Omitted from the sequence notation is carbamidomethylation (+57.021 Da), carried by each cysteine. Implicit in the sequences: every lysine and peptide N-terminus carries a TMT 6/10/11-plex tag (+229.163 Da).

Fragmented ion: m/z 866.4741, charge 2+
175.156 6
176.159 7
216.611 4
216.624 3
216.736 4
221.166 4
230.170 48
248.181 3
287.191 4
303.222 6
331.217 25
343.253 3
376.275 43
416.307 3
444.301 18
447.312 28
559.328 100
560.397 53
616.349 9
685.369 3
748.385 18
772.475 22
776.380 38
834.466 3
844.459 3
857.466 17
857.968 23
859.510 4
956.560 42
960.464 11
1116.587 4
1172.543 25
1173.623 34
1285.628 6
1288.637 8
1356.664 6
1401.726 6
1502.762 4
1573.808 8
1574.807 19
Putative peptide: TLN[Deamidated]GCPSPDIAK (confidence 99%)
Modifications: deamidation on N3; Formula: C69[13C]8H128N16[15N]2O24S; Bond coverage: 10 of 11; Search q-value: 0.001; Protein match: Molybdate ABC transporter substrate-binding protein (modA, A0A6P1ZBT7); Taxon: Oceanidesulfovibrio marinus; Neutral mass: 1730.934 Da
Assignments: 230.170 [cleaved tag], 303.222 [a1], 331.217 [b1], 376.275 [y1], 416.307 [a2], 444.301 [b2], 447.312 [y2], 559.328 [b3], 560.397 [y3], 616.349 [b4], 748.385 [a5], 772.475 [y5], 776.380 [b5], 857.466 [parent-H2O++], 857.968 [parent-H2O++ isotope], 859.510 [y6], 956.560 [y7], 960.464 [b7], 1116.587 [y8], 1172.543 [b9], 1285.628 [b10], 1288.637 [y10], 1356.664 [b11], 1401.726 [y11]

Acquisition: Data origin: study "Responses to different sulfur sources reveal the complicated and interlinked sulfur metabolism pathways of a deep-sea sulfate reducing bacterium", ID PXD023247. Organism: Oceanidesulfovibrio marinus. The protein sample was treated with trypsin for digestion. The measurements used Q Exactive Plus as the mass spectrometer and HCD for fragmentation.